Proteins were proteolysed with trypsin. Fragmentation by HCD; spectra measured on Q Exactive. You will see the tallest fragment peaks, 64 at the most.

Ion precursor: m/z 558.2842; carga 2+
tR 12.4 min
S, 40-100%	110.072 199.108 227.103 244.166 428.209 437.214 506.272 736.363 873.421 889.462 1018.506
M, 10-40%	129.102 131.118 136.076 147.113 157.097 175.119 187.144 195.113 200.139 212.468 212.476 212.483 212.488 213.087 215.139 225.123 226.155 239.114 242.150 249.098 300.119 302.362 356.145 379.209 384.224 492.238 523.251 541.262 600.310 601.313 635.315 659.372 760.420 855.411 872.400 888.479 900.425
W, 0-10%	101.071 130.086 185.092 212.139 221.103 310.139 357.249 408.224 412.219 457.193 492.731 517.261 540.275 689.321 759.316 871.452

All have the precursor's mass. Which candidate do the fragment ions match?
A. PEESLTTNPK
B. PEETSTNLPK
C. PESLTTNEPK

Option B: PEETSTNLPK. Matches (b and y ions) = 8 for A, 12 for B and 6 for C.

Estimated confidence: 0.99
Peak annotations: 129.102 y_1-H2O, 130.086 y_1-NH3, 147.113 y_1, 199.108 a_2, 226.155 y_2-H2O, 227.103 b_2, 244.166 y_2, 356.145 b_3, 357.249 y_3, 457.193 b_4, 659.372 y_6, 759.316 b_7, 760.420 y_7, 871.452 y_8-H2O, 872.400 b_8, 889.462 y_8, 1018.506 y_9